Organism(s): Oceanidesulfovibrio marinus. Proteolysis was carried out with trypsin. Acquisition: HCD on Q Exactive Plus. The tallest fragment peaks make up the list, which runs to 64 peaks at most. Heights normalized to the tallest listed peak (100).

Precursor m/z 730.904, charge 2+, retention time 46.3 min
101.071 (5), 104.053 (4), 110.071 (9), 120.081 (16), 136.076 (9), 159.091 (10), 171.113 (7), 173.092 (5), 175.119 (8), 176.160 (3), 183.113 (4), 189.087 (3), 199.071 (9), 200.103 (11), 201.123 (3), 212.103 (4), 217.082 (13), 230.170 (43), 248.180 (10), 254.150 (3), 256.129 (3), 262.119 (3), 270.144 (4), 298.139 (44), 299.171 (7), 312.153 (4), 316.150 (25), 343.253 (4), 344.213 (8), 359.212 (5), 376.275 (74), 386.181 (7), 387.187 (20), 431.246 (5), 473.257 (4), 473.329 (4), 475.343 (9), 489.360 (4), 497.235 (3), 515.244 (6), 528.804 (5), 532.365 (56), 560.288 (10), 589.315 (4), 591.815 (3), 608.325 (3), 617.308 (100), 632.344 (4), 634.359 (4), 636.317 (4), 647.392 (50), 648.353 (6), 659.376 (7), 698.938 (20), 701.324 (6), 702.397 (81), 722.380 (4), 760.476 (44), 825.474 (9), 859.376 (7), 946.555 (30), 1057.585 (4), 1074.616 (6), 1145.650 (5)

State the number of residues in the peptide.
A total of 11 residues.

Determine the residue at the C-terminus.
K, lysine.

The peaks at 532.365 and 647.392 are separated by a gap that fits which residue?
The distance between the peaks is 115.027, which fits the residue mass of aspartate (D), 115.027.

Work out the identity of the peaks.
376.275 y1
475.343 y2
532.365 y3
647.392 y4
760.476 y5
946.555 y6
1074.616 y7
1145.650 y8
217.082 b2
316.150 b3
387.187 b4
515.244 b5
701.324 b6
1057.585 y7-NH3
528.804 y7-H2O(2+)
199.071 b2-H2O
298.139 b3-H2O
497.235 b5-H2O
189.087 a2
722.380 precursor-NH3(2+)
171.113 int VA
183.113 int TV-H2O
200.103 int AQ
201.123 int TV
299.171 int VAQ
386.181 int AQW
101.071 imm Q
159.091 imm W
230.170 cleaved tag

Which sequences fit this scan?
DTVAQWLDGVK(+229.16)
Match confidence: 99%

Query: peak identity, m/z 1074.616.
What appears at m/z 1074.616 is y7, namely the last 7 residues (QWLDGVK), charge 1+.

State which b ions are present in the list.
b2, b3, b4, b5 and b6.

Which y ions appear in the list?
y1, y2, y3, y4, y5, y6, y7 and y8.